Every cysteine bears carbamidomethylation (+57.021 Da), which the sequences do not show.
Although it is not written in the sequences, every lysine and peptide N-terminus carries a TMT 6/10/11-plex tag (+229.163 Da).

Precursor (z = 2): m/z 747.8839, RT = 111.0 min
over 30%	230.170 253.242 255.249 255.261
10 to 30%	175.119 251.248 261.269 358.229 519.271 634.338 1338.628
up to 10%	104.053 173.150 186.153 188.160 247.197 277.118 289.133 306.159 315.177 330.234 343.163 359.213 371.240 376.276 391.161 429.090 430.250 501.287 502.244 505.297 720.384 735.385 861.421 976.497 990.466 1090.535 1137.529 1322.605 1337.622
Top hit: QFENLDNVMR (99%)
Modified residues: only the fixed ones
Formula: C61[13C]4H104N17[15N]O20S
Theoretical neutral mass: 1493.7500 Da
Source protein: Formimidoyltransferase-cyclodeaminase (A0A3Q2GP33)
Taxon: Cyprinodon variegatus
Stretches of unproven order: N4-D6
Identified fragments: 175.119 is y1, 306.159 is y2, 519.271 is y4, 861.421 is y7, 990.466 is y8, 1137.529 is y9, 358.229 is b1, 505.297 is b2, 634.338 is b3, 976.497 is b6, 1090.535 is b7, 289.133 is y2-NH3, 502.244 is y4-NH3, 330.234 is a1, 343.163 is internal-NLD, 391.161 is internal-FEN, 104.053 is imm M, 230.170 is tag ion

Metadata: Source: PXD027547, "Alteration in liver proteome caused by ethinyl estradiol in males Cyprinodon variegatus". The sample was prepared from Cyprinodon variegatus. Sample details: run type: fraction series; material: liver; sex: male; TMT mix: 5 ethinyl estradiol 100 ng/L pools and 5 solvent control (DMSO) pools; time: 7 days exposure. Digestion was done with trypsin. Instrument: LTQ Orbitrap Elite.